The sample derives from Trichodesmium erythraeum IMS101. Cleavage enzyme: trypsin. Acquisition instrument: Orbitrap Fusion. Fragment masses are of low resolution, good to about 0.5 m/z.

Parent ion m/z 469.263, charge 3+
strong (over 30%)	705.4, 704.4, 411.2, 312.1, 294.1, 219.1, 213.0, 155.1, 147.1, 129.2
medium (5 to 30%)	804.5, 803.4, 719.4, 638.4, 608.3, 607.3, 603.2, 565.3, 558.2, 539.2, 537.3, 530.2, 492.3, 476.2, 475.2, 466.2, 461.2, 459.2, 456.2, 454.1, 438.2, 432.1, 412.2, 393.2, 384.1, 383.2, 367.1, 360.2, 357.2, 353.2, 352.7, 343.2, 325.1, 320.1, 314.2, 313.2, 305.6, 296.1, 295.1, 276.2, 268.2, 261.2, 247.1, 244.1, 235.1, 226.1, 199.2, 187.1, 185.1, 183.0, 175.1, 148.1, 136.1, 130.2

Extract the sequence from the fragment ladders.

In neutral form, the 3+ precursor at m/z 469.263 has a mass of 1404.767 Da.

y series, C-terminal residue first, counted from water plus a proton (19.018):
y1 147.1: +128.1 = K/Q
y2 294.1: +147.0 = F
y3 393.2: +99.1 = V
y4 492.3: +99.1 = V
y5 607.3: +115.0 = D
y6 704.4: +97.1 = P
y7 803.4: +99.0 = V
Difference between MH+ and the last y ion: 602.4 = an open gap

b series, N-terminal residue first, counted from a proton (1.007):
b2 247.1: +246.1 = a gap (could be D + M, or F + V, or M(+15.99) + V, in either order)
b3 360.2: +113.1 = L/I
b4 475.2: +115.0 = D
b5 603.2: +128.0 = K/Q

From these steps alone: [246.1]LD(K/Q)VPDVVF(K/Q). Leu and Ile weigh the same, so both are written L.

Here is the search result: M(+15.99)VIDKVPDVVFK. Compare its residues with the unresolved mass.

The gap of 246.1 is M(+15.99)V, calculated 246.104.
Calculated mass 1404.769 Da; observed 1404.767 Da.

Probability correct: 0.99
Assigned peaks:
y1-H2O	129.2
y1	147.1
a2	219.1
b2	247.1
y2-H2O	276.2
y2	294.1
y6++	352.7
b3	360.2
y3	393.2
y8++	466.2
b4	475.2
y4	492.3
b5	603.2
y5	607.3
y5 isotope	608.3
y6	704.4
y6 isotope	705.4
y7	803.4
y7 isotope	804.5